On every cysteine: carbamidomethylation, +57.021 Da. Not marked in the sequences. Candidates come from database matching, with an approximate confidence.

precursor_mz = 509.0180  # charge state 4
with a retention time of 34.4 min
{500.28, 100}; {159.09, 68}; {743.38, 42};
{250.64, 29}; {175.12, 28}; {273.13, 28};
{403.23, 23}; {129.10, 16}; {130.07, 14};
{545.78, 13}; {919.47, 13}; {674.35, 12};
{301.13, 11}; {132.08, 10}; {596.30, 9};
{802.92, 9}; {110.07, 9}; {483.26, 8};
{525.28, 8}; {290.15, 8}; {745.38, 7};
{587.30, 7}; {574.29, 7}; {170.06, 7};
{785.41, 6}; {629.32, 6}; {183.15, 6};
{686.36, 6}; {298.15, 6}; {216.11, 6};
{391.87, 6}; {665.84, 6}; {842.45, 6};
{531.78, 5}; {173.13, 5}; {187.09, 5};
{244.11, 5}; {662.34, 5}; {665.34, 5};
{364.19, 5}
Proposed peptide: NWKPGRVDHTVGWPLDR
ID confidence: very high
Modifications: none; Formula: C92H137N29O24; Calculated monoisotopic mass: 2032.0391 Da; Intensity explained: 80%; Cleavages seen: 10 of 16; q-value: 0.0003; From protein: Electron transfer flavoprotein-ubiquinone oxidoreductase, mitochondrial (ETFDH, Q16134); Residues: 285-301; Protein's organism: Homo sapiens; Order not fixed by the main ion series: N1-W2, P4-H9
Fragment matches: 110.07 immonium H; 159.09 immonium W; 175.12 y1; 216.11 internal GW-CO; 244.11 internal GW; 250.64 y4++; 273.13 a2; 290.15 y2; 301.13 b2; 364.19 b9+++; 403.23 y3; 483.26 y4-NH3; 500.28 y4; 525.28 internal PGRVD; 545.78 b9++; 587.30 b10-H2O++; 596.30 b10++; 662.34 internal PGRVDH; 665.34 b12-H2O++; 665.84 b12-NH3++; 674.35 b12++; 686.36 y5; 743.38 y6; 745.38 y13-H2O++; 802.92 y14++; 842.45 y7

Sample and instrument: Source species: Homo sapiens. Proteins were subjected to digestion with trypsin. Acquisition details: instrument Q Exactive, fragmentation HCD.